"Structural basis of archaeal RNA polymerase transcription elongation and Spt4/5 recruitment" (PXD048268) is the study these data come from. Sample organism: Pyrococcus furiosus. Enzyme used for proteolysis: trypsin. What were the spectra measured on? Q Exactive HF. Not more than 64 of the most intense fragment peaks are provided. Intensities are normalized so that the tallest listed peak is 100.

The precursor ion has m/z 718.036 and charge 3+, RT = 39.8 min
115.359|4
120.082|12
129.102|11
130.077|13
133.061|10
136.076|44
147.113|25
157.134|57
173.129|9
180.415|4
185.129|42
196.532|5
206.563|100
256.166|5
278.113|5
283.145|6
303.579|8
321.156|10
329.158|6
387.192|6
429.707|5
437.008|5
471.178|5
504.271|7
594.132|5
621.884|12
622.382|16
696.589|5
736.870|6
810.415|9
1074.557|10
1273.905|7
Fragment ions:
120.082,immonium F
129.102,y1-H2O
136.076,immonium Y
147.113,y1
157.134,a2
185.129,b2
256.166,b3
278.113,int. GGY
387.192,y3-H2O
504.271,y4
736.870,y13 2+
810.415,y14 2+
1074.557,y9
Interpretation: ALAGGYFGNNIEALKEVEEK (confidence 0.90)
Chemical formula: C96H150N24O32; Calculated monoisotopic mass: 2151.0848 Da; Backbone bonds with an ion: 7 of 19; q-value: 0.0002; Precursor neutral mass: 2151.086 Da; Residues whose order the peaks leave open: A1-L2, G4-Y6, G8-I11, E12-E16, V17-E19